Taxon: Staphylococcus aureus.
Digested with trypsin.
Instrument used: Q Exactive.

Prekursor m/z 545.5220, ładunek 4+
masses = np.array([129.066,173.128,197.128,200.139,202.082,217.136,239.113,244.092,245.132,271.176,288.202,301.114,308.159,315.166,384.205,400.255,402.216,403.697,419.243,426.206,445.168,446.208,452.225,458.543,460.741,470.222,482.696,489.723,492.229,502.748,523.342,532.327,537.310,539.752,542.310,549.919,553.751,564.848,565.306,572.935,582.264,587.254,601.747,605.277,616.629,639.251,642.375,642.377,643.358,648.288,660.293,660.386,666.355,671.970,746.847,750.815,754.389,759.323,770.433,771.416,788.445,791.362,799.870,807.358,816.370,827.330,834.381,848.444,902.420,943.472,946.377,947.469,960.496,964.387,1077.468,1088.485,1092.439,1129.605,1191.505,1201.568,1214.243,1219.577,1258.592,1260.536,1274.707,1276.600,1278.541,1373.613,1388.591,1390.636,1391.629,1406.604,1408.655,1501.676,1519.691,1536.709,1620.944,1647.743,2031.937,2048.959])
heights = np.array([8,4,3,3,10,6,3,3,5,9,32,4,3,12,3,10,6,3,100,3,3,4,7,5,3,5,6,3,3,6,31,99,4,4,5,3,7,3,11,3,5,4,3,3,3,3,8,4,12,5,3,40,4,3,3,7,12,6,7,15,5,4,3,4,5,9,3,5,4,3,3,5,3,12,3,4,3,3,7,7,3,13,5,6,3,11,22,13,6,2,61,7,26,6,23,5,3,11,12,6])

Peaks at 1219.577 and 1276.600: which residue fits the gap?
Observed difference: 57.023. Matching residue: glycine (G). Residue mass: 57.021.

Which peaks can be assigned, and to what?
[(288.202, "y2 +LR"), (419.243, "y3 +M"), (532.327, "y4 +L"), (660.386, "y5 +Q"), (788.445, "y6 +Q"), (960.496, "y8 +GD"), (315.166, "b3 +ISN"), (565.306, "b5 +IH"), (666.355, "b6 +T"), (947.469, "b9 +SGH"), (502.748, "b10++ +G"), (1219.577, "b12 +SQ"), (1276.600, "b13 +G"), (426.206, "b13+++"), (1391.629, "b14 +D"), (1519.691, "b15 +Q"), (1647.743, "b16 +Q"), (549.919, "b16+++"), (271.176, "y2-NH3"), (402.216, "y3-NH3"), (643.358, "y5-NH3"), (771.416, "y6-NH3"), (943.472, "y8-NH3"), (2048.959, "y19-NH3"), (1201.568, "b12-H2O"), (1258.592, "b13-H2O"), (1373.613, "b14-H2O"), (1501.676, "b15-H2O"), (173.128, "a2"), (537.310, "a5"), (202.082, "SN internal"), (217.136, "LM-CO internal"), (239.113, "HT internal"), (244.092, "DQ internal"), (245.132, "LM internal"), (301.114, "QGD internal"), (452.225, "SNIH internal")]

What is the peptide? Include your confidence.
ISNIHTSGHGSQGDQQLMLR
Match confidence: 99%
Not ruled out: none in contention

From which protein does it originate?
Ribonuclease J 1 (rnj1, Q99V09), residues 360 to 379.

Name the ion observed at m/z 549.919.
What appears at m/z 549.919 is b16+++, namely the first 16 residues (ISNIHTSGHGSQGDQQ), charge 3+.

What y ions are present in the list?
y2, y3, y4, y5, y6 and y8.

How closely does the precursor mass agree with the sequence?
The calculated m/z is 545.5223, so the error is -0.5 ppm.